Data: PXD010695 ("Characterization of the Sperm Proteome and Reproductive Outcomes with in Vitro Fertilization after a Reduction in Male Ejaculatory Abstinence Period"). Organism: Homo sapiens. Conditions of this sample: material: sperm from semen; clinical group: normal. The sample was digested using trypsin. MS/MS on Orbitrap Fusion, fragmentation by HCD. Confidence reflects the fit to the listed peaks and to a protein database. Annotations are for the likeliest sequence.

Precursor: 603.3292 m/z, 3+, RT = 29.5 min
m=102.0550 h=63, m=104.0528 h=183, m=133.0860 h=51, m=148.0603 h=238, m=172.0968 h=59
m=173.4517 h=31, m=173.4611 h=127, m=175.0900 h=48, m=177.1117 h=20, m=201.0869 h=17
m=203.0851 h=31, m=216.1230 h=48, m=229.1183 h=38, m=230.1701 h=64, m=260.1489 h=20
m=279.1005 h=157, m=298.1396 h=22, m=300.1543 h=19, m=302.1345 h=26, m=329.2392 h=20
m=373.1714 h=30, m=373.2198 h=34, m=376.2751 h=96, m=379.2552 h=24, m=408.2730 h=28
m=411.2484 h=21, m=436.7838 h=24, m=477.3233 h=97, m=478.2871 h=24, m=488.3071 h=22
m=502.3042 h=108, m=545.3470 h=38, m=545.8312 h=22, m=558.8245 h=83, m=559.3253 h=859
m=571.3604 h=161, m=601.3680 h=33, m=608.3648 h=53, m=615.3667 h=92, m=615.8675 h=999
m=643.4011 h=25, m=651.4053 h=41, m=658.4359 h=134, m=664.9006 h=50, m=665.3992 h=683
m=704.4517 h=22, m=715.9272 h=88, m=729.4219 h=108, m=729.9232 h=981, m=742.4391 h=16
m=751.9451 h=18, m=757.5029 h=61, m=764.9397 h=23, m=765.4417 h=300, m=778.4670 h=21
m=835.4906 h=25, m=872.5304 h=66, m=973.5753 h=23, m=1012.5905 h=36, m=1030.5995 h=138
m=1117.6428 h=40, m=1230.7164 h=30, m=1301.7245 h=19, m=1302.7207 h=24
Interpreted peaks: 148.0603: y1 +E | 279.1005: y2 +M | 329.2392: b1 +(+229.16)-V | 408.2730: b3^2 +K(+229.16)E | 436.7838: b4^2 +G | 502.3042: b5^2 +M | 1117.6428: b6 +N | 559.3253: b6^2 | 1230.7164: b7 +I | 615.8675: b7^2 | 665.3992: b8^2 +V | 729.9232: b9^2 +E | 765.4417: b10^2 +A | 175.0900: int. AM-28 | 201.0869: int. EA | 203.0851: int. AM | 229.1183: int. VE | 300.1543: int. VEA | 102.0550: imm E | 104.0528: imm M | 230.1701: tag ion
Candidate peptides: {"(+229.16)-VK(+229.16)EGMNIVEAME": "99%"}
Modified residues: a TMT 6/10/11-plex tag on the N-terminus and a TMT 6/10/11-plex tag on K2; Monoisotopic mass: 1806.9625 Da; Mass error: +1.8 ppm; Cleavages seen: 10 of 11; Precursor neutral mass: 1806.966 Da; Peptide ends: one end was not made by the enzyme; Order not shown by the fragments: K2-E3